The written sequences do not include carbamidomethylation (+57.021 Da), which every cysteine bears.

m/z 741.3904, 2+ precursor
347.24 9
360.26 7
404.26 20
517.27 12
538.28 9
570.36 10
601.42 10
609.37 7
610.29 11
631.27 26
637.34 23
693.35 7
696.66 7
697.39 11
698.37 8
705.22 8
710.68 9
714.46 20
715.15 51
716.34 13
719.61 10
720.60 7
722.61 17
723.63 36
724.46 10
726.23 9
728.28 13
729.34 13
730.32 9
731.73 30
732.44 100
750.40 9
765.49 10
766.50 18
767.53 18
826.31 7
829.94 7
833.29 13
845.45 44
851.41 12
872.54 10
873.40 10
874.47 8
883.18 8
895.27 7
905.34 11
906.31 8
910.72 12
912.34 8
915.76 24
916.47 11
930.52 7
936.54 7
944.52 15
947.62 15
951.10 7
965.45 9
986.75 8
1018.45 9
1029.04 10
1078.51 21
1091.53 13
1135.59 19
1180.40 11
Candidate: VYQFVLTNLGN[Deamidated]GR (30%); or VYQFVITNLGN[Deamidated]GR (30%); or VYQFVITNIGN[Deamidated]GR (30%)
The I/L forms fit the peaks equally well.
Neutral mass: 1480.766 Da
Peak labels (first sequence): 347.24 = y3 | 404.26 = y4 | 517.27 = y5 | 538.28 = b4 | 609.37 = a5 | 610.29 = y11++ | 631.27 = y6 | 637.34 = b5 | 750.40 = b6 | 845.45 = y8 | 851.41 = b7 | 944.52 = y9 | 965.45 = b8 | 1078.51 = b9 | 1091.53 = y10 | 1135.59 = b10

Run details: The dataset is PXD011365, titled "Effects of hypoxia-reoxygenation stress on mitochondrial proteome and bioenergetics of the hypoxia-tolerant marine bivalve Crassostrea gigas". Taxon: Magallana gigas. The study asks how hypoxia-reoxygenation stress changes mitochondrial function and the mitochondrial proteome and phosphoproteome of the hypoxia-tolerant Pacific oyster. Gill mitochondria from oysters exposed to normoxia (control), 24 h hypoxia, or hypoxia followed by 1 h reoxygenation were analysed. Total mitochondrial proteome (n=3 per condition) and phosphoprotein-enriched fractions (n=5 per condition) were measured. Sample conditions: material: gill mitochondria; extract: phosphoprotein-enriched mitochondrial proteins. The proteins had been digested by trypsin. Fragmentation was done with CID. The fragment scans are low resolution (about ±0.5 m/z).